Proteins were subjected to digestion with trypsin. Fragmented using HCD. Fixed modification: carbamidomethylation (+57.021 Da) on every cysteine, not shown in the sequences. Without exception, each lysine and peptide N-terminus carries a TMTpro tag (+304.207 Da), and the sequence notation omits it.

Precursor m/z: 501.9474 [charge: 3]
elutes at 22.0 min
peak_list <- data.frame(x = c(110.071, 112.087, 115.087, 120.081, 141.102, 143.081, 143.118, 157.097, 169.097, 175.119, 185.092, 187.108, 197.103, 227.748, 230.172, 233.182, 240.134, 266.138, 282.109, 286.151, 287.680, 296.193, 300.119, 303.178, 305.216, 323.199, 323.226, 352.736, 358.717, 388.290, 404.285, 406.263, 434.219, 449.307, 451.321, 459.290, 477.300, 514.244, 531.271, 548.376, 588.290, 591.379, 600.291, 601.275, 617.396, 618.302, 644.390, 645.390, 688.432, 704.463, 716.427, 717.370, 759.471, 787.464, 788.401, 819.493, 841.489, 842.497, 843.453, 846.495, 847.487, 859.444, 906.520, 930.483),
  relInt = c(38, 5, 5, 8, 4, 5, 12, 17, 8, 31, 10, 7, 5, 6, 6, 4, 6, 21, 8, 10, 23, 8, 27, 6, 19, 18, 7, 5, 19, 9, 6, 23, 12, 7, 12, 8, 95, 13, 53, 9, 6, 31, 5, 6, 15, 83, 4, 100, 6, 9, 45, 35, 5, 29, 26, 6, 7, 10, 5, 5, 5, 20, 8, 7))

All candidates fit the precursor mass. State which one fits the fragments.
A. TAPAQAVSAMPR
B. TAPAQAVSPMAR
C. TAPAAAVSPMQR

(C)
Compare the matched b and y ions: 6 for A, 6 for B and 15 for C.

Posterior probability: 0.99
Annotated peaks:
- R-NH3 immonium, 112.087
- int. AA-CO, 115.087
- int. AP-CO, 141.102
- int. AA, 143.081
- int. SP-CO, 157.097
- int. AP, 169.097
- y1, 175.119
- int. SP, 185.092
- int. VS, 187.108
- int. APA, 240.134
- y4^2+, 266.138
- y2-NH3, 286.151
- y2, 303.178
- intact tag, 305.216
- b1, 406.263
- y3, 434.219
- a2, 449.307
- b2-H2O, 459.290
- b2, 477.300
- y4-NH3, 514.244
- y4, 531.271
- y5-H2O, 600.291
- y5-NH3, 601.275
- a4, 617.396
- y5, 618.302
- b4, 645.390
- a5, 688.432
- b5, 716.427
- y6, 717.370
- a6, 759.471
- b6, 787.464
- y7, 788.401
- y8, 859.444
- y9, 930.483